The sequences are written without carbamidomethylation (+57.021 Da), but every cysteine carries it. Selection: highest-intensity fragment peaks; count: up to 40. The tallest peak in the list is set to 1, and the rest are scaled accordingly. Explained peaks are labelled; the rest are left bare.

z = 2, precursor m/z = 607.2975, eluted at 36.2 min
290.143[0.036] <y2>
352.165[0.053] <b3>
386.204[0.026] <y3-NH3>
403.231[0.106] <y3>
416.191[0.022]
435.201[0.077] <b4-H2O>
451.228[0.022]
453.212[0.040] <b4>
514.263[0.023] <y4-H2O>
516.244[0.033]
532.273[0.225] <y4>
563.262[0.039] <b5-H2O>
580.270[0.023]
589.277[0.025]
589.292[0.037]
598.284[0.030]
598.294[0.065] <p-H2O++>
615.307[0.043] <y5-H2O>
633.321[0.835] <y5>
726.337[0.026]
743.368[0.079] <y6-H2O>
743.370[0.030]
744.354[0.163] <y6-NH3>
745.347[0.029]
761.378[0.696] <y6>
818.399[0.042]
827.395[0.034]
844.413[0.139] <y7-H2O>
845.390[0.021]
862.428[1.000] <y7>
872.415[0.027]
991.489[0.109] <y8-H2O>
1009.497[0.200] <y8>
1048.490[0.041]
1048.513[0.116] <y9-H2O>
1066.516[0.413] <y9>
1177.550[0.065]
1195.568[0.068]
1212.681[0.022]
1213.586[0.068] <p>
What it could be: {"FGFTQTELDR": "confident"}
PTMs: none | Chemical formula: C54H80N14O18 | Calculated mass: 1212.5775 Da | Explained intensity: 88%

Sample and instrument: The origin of the sample is Chryseobacterium nematophagum. Sample conditions: material: culture supernatant (secreted proteins); time: overnight culture; extract: TCA precipitation. Peptides were produced with trypsin as the protease. Acquired on timsTOF HT.